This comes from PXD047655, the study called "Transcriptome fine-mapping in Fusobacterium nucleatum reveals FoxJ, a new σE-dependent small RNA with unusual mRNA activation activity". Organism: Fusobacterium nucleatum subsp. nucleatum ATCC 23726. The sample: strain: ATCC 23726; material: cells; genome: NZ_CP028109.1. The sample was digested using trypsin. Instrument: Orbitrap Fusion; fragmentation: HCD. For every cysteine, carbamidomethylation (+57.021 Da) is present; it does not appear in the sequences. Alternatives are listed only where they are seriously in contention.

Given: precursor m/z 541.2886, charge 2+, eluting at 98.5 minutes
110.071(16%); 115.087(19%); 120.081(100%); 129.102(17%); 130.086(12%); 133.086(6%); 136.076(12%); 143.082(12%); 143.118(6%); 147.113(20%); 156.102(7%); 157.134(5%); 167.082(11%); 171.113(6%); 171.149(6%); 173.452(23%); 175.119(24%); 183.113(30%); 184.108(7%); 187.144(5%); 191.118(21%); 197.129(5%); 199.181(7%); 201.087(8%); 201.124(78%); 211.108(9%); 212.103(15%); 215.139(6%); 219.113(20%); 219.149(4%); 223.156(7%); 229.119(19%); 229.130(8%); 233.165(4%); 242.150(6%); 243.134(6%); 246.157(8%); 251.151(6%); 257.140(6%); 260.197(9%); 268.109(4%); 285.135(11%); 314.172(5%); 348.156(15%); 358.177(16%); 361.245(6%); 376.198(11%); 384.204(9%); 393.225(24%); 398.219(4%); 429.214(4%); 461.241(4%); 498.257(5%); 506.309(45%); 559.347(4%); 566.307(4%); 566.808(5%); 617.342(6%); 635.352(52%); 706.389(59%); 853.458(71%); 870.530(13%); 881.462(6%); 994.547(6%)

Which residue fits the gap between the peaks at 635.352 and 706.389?
The residue matching the gap of 71.037 is alanine (A), residue mass 71.037.

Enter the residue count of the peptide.
9 residues in total.

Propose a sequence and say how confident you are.
EVFAEIFAR
P(correct): 99%
Other contenders: n/a

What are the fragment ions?
120.08: imm F
175.12: y1
191.12: int FA-CO
201.09: int AE
201.12: a2
211.11: b2-H2O
215.14: int EI-CO
219.11: int FA
229.12: b2
229.13: y2-NH3
243.13: int EI
246.16: y2
314.17: int AEI
348.16: int FAE
358.18: b3-H2O
376.20: y3-NH3
393.23: y3
429.21: b4-H2O
461.24: int FAEI
506.31: y4
617.34: y5-H2O
635.35: y5
706.39: y6
853.46: y7
Likely interfering peptide: AAVVFHIEEVYTLK (3+, m/z 540.30): b2 143.08, y1 147.11, b3 242.15, y2 260.20, y3 361.25, y7 881.46, y8 994.55